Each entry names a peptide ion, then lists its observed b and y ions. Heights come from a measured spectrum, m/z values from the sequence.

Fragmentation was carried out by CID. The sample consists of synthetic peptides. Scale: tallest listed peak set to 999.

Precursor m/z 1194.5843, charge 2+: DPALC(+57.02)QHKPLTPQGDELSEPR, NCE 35
601.330 / 20 (y5)
685.297 / 10 (b6)
730.373 / 80 (y6)
822.356 / 40 (b7)
902.421 / 10 (y8)
950.451 / 100 (b8)
996.484 / 10 (y17²⁺)
1053.026 / 30 (y18²⁺)
1088.544 / 80 (y19²⁺)
1127.533 / 170 (y10)
1137.071 / 999 (y20²⁺)
1160.588 / 20 (b10)
1228.580 / 40 (y11)
1261.636 / 30 (b11)
1438.717 / 400 (y13)
1543.769 / 20 (b14)
1566.812 / 50 (y14)
1658.796 / 40 (b15)
1703.871 / 20 (y15)

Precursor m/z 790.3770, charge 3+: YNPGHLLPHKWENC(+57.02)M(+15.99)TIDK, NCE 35
262.140 / 31 (y2)
278.114 / 77 (b2)
476.271 / 15 (y4)
569.247 / 46 (b5)
579.314 / 61 (b10²⁺)
670.802 / 108 (y10²⁺)
672.354 / 61 (b11²⁺)
682.331 / 92 (b6)
736.875 / 108 (b12²⁺)
739.332 / 184 (y11²⁺)
795.415 / 31 (b7)
844.400 / 200 (y13²⁺)
892.468 / 15 (b8)
897.380 / 77 (y7)
900.942 / 215 (y14²⁺)
969.472 / 138 (y15²⁺)
997.954 / 123 (b16²⁺)
1026.423 / 61 (y8)
1029.526 / 61 (b9)
1046.509 / 999 (y17²⁺)
1054.496 / 46 (b17²⁺)
1103.530 / 31 (y18²⁺)
1112.009 / 123 (b18²⁺)
1212.502 / 154 (y9)
1340.597 / 31 (y10)
1574.709 / 15 (y12)

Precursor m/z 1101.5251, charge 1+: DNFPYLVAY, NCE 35
637.262 / 30 (b5)
725.387 / 280 (y6)
750.346 / 240 (b6)
849.414 / 999 (b7)
872.455 / 110 (y7)
920.451 / 779 (b8)

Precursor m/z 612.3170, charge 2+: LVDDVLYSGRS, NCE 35
213.160 / 70 (b2)
319.172 / 120 (y3)
328.187 / 50 (b3)
406.204 / 360 (y4)
443.214 / 140 (b4)
542.282 / 310 (b5)
559.796 / 999 (b10²⁺)
569.268 / 679 (y5)
655.366 / 340 (b6)
682.352 / 579 (y6)
781.420 / 80 (y7)
818.429 / 250 (b7)
896.447 / 60 (y8)
905.461 / 100 (b8)
962.483 / 20 (b9)
1011.474 / 360 (y9)

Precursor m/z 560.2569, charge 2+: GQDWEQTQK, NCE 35
186.087 / 180 (b2)
275.171 / 50 (y2)
301.114 / 170 (b3)
376.219 / 280 (y3)
467.717 / 40 (y7²⁺)
487.194 / 210 (b4)
504.278 / 270 (y4)
531.746 / 30 (y8²⁺)
616.236 / 160 (b5)
633.320 / 440 (y5)
744.295 / 150 (b6)
819.400 / 450 (y6)
845.342 / 60 (b7)
934.427 / 999 (y7)
973.401 / 120 (b8)

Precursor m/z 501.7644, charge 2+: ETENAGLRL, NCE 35
231.098 / 20 (b2)
288.203 / 599 (y2)
322.198 / 10 (y6²⁺)
360.140 / 10 (b3)
386.719 / 30 (y7²⁺)
401.287 / 140 (y3)
436.217 / 220 (b8²⁺)
437.243 / 20 (y8²⁺)
458.309 / 999 (y4)
474.183 / 50 (b4)
529.346 / 220 (y5)
545.220 / 80 (b5)
602.242 / 10 (b6)
643.389 / 150 (y6)
715.326 / 30 (b7)
772.431 / 80 (y7)
871.427 / 10 (b8)

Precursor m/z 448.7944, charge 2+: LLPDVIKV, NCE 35
227.175 / 380 (b2)
246.181 / 20 (y2)
335.710 / 779 (y6²⁺)
390.255 / 70 (b7²⁺)
651.408 / 60 (b6)
670.413 / 999 (y6)
779.503 / 50 (b7)